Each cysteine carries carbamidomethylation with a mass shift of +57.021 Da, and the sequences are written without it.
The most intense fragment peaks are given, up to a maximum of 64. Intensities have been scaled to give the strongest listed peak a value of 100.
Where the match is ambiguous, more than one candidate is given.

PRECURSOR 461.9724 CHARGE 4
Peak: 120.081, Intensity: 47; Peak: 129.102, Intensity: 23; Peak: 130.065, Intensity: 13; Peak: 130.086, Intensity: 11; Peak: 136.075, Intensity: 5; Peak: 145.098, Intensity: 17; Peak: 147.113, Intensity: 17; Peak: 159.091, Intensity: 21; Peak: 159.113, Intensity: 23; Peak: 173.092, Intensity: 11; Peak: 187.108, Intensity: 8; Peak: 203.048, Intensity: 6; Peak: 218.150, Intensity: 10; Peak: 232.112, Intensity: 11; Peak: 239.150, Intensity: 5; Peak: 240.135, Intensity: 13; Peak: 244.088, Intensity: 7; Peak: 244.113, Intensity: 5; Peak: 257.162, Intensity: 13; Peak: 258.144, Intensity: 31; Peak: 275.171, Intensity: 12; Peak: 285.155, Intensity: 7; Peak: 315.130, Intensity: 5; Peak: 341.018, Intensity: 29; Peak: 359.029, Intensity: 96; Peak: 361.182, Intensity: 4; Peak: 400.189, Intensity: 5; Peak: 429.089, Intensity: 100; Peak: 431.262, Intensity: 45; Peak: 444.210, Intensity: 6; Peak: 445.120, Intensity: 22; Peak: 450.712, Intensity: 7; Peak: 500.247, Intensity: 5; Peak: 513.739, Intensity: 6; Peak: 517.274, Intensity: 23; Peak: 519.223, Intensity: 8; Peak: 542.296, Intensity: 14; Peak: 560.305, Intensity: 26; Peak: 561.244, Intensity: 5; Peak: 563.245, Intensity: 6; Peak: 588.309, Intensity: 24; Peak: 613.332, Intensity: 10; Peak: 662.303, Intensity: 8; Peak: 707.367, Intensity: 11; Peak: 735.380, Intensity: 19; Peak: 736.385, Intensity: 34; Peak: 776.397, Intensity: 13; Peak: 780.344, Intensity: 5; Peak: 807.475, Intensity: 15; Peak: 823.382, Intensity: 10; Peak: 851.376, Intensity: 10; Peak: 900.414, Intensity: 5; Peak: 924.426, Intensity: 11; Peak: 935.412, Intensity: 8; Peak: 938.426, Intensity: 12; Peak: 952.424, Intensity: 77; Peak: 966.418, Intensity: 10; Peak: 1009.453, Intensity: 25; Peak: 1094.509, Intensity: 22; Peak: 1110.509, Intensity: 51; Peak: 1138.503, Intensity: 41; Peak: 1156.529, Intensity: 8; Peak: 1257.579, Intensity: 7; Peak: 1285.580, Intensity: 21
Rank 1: TANEHRNEWFEGVQK, 99%
Modified residues: none
Formula: C80H117N25O26
Monoisotopic mass: 1843.8602 Da
Share of listed intensity explained: 45%
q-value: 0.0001
Precursor neutral mass: 1843.860 Da
Residues whose order the peaks leave open: T1-A2, N3-N7, G12-V13
Fragment assignments:
Peak: 120.081, Intensity: 47 F immonium; Peak: 129.102, Intensity: 23 y1-H2O; Peak: 130.065, Intensity: 13 ?; Peak: 130.086, Intensity: 11 y1-NH3; Peak: 136.075, Intensity: 5 ?; Peak: 145.098, Intensity: 17 a2; Peak: 147.113, Intensity: 17 y1; Peak: 159.091, Intensity: 21 W immonium; Peak: 159.113, Intensity: 23 ?; Peak: 173.092, Intensity: 11 b2; Peak: 187.108, Intensity: 8 ?; Peak: 203.048, Intensity: 6 ?; Peak: 218.150, Intensity: 10 ?; Peak: 232.112, Intensity: 11 ?; Peak: 239.150, Intensity: 5 ?; Peak: 240.135, Intensity: 13 ?; Peak: 244.088, Intensity: 7 ?; Peak: 244.113, Intensity: 5 ?; Peak: 257.162, Intensity: 13 y2-H2O; Peak: 258.144, Intensity: 31 y2-NH3; Peak: 275.171, Intensity: 12 y2; Peak: 285.155, Intensity: 7 internal-GVQ; Peak: 315.130, Intensity: 5 internal-ANE; Peak: 341.018, Intensity: 29 ?; Peak: 359.029, Intensity: 96 ?; Peak: 361.182, Intensity: 4 ?; Peak: 400.189, Intensity: 5 ?; Peak: 429.089, Intensity: 100 ?; Peak: 431.262, Intensity: 45 y4; Peak: 444.210, Intensity: 6 ?; Peak: 445.120, Intensity: 22 ?; Peak: 450.712, Intensity: 7 ?; Peak: 500.247, Intensity: 5 ?; Peak: 513.739, Intensity: 6 ?; Peak: 517.274, Intensity: 23 ?; Peak: 519.223, Intensity: 8 ?; Peak: 542.296, Intensity: 14 y5-H2O; Peak: 560.305, Intensity: 26 y5; Peak: 561.244, Intensity: 5 b9-NH3²⁺; Peak: 563.245, Intensity: 6 ?; Peak: 588.309, Intensity: 24 ?; Peak: 613.332, Intensity: 10 ?; Peak: 662.303, Intensity: 8 ?; Peak: 707.367, Intensity: 11 y6; Peak: 735.380, Intensity: 19 ?; Peak: 736.385, Intensity: 34 ?; Peak: 776.397, Intensity: 13 ?; Peak: 780.344, Intensity: 5 ?; Peak: 807.475, Intensity: 15 ?; Peak: 823.382, Intensity: 10 b7; Peak: 851.376, Intensity: 10 ?; Peak: 900.414, Intensity: 5 ?; Peak: 924.426, Intensity: 11 a8; Peak: 935.412, Intensity: 8 ?; Peak: 938.426, Intensity: 12 ?; Peak: 952.424, Intensity: 77 b8; Peak: 966.418, Intensity: 10 ?; Peak: 1009.453, Intensity: 25 ?; Peak: 1094.509, Intensity: 22 ?; Peak: 1110.509, Intensity: 51 a9; Peak: 1138.503, Intensity: 41 b9; Peak: 1156.529, Intensity: 8 ?; Peak: 1257.579, Intensity: 7 a10; Peak: 1285.580, Intensity: 21 b10

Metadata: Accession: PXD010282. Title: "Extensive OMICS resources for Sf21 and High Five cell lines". Organisms in this study: Spodoptera frugiperda and Trichoplusia ni. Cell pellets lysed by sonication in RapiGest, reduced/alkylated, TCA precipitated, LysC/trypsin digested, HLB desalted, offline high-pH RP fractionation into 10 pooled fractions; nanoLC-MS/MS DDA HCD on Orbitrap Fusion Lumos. Sample conditions: strain: High Five; material: cells; extract: tryptic peptides, high pH reversed-phase prefractionated; method: MaxQuant Andromeda peak list, HCD FTMS. Protein digestion was performed with trypsin. Processing: isotope clusters collapsed and converted to charge 1; other peaks left as measured.